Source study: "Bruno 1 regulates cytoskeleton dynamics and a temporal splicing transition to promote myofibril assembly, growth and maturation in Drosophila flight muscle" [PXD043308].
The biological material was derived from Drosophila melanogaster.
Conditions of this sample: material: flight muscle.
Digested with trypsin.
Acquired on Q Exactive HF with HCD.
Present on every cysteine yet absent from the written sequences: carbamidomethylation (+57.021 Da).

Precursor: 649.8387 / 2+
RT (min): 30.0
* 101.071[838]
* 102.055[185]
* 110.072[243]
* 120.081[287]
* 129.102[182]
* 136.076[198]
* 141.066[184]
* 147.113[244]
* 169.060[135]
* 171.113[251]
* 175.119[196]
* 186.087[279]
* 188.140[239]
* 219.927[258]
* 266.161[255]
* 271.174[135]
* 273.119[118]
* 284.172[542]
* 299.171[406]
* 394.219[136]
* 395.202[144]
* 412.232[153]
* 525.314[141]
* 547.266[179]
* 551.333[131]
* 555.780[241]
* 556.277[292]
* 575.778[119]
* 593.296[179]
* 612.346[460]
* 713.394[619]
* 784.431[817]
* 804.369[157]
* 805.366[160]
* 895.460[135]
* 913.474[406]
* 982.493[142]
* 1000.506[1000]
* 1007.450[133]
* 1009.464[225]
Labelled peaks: {"y1 +K": 147.113, "y2 +H": 284.172, "y3 +Q": 412.232, "y4 +L": 525.314, "y5 +S": 612.346, "y6 +T": 713.394, "y7 +A": 784.431, "y8 +E": 913.474, "y9 +S": 1000.506, "y11 2+ +GQ": 593.296, "b2 +LG": 171.113, "b3 +Q": 299.171, "y1-H2O": 129.102, "y2-H2O": 266.161, "y3-H2O": 394.219, "y3-NH3": 395.202, "y8-H2O": 895.460, "y9-H2O": 982.493, "y10-H2O 2+": 555.780, "y10-NH3 2+": 556.277, "a3": 271.174, "int GQ": 186.087, "int GQS": 273.119, "imm. Q": 101.071, "imm. E": 102.055, "imm. H": 110.072}
Candidate: LGQSEATSLQHK
Match confidence: secure
Mods: none | Calculated mass: 1297.6626 Da | Error: +0.2 ppm | Share of listed intensity explained: 77% | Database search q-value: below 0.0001 | Observed mass: 1297.663 Da | Order not shown by the fragments: none